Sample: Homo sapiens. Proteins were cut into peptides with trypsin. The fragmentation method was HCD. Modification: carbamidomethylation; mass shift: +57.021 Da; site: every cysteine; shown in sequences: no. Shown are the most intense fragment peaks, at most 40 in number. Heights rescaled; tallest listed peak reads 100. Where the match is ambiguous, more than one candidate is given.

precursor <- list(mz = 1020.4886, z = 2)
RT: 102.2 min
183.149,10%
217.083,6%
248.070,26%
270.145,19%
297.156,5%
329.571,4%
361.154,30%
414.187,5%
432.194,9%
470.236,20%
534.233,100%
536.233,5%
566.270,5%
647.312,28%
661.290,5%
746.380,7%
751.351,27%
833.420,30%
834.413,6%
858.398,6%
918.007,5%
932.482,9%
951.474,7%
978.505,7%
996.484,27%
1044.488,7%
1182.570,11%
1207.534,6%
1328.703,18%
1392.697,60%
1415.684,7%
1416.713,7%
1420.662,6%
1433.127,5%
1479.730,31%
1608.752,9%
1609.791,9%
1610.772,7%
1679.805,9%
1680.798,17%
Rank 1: SCIAESPLWYSVIPM[+15.9949]DR (prob. 0.90)
Modified residues: oxidation on M15
Elemental formula: C90H138N22O28S2
Calculated monoisotopic mass: 2038.9492 Da
Matched intensity: 76%
Bond coverage: 11 of 16
Taxon: Homo sapiens
Measured neutral mass: 2038.963 Da
Peak labels: y4 534.233, y5 647.312, y6 746.380, y7 833.420, y8 996.484, y9 1182.570, y11 1392.697, y12 1479.730, y13 1608.752, y14 1679.805, b2 248.070, b3 361.154, b4 432.194, b8 858.398, b9 1044.488, b10 1207.534, y4-CH4SO 470.236, y8-CH4SO 932.482, y11-CH4SO 1328.703, b4-H2O 414.187, int(ES) 217.083, y14 M+1 1680.798